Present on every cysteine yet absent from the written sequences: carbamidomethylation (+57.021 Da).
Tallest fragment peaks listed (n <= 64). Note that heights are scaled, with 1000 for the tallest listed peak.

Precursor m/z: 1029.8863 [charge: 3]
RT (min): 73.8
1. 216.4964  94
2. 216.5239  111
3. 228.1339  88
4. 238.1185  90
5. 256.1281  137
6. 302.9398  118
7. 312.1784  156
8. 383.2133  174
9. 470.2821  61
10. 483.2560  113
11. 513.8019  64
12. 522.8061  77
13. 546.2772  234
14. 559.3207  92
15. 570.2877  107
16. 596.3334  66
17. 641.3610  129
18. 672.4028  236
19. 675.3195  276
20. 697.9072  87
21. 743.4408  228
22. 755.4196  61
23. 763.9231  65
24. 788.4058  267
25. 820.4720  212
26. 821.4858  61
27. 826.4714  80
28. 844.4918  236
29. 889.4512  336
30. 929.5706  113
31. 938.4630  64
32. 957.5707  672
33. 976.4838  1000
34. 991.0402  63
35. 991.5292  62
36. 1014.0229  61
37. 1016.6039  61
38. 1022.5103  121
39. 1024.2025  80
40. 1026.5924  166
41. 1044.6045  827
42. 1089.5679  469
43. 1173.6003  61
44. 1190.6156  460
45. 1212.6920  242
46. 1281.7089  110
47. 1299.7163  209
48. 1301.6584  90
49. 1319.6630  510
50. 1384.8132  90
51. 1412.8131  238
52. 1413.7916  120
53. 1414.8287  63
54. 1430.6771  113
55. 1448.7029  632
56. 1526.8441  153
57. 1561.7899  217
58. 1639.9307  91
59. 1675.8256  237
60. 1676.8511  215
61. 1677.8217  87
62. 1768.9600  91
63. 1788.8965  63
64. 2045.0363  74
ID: TRTSIIATISPASLNLEETLSTLEYAHR
Probability correct: 99%
Mods: none; Elemental formula: C134H223N37O46; Precursor mass error: +4.0 ppm; Bonds covered: 21 of 27; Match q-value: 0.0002; Residues the ladder does not order: T1-I5, P11-A12, H27-R28
Fragment annotation: LN internal (228.1339), SPA-H2O internal (238.1185), SPA internal (256.1281), y2 (312.1784), y3 (383.2133), b9-H2O²⁺ (470.2821), PASLN internal (483.2560), b10-H2O²⁺ (513.8019), b10²⁺ (522.8061), y4 (546.2772), b5 (559.3207), b13-H2O²⁺ (641.3610), b6 (672.4028), y5 (675.3195), b14-H2O²⁺ (697.9072), b7 (743.4408), b15-NH3²⁺ (755.4196), b15²⁺ (763.9231), y6 (788.4058), b16²⁺ (820.4720), b8-H2O (826.4714), b8 (844.4918), y7 (889.4512), a9 (929.5706), y16²⁺ (938.4630), b9 (957.5707), y8 (976.4838), b19-H2O²⁺ (991.0402), b19-NH3²⁺ (991.5292), y18-NH3²⁺ (1014.0229), a10 (1016.6039), y18²⁺ (1022.5103), prec-NH3³⁺ (1024.2025), b10-H2O (1026.5924), b10 (1044.6045), y9 (1089.5679), y10-NH3 (1173.6003), y10 (1190.6156), b12 (1212.6920), b13-H2O (1281.7089), b13 (1299.7163), y11-H2O (1301.6584), y11 (1319.6630), a14 (1384.8132), b14 (1412.8131), y12-H2O (1430.6771), y12 (1448.7029), b15 (1526.8441), y13 (1561.7899), b16 (1639.9307), y14 (1675.8256), b17 (1768.9600), y15 (1788.8965)

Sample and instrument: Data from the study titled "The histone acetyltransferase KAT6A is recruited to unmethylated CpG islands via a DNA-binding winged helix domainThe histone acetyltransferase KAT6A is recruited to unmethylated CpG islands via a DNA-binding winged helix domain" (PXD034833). Sample species: Homo sapiens. Affinity purification–mass spectrometry to identify interaction partners of the histone acetyltransferase KAT6A. FLAG-HA-tagged wild-type KAT6A, a winged helix WH1 KQ-AA DNA-binding mutant and a FLAG-HA-GFP control were stably expressed in HEK293 cells and immunoprecipitated, in biological triplicates. Sample details: strain: HEK293; material: cells; extract: FLAG immunoprecipitation. The enzyme used for digestion was trypsin. Measured on Q Exactive HF (HCD).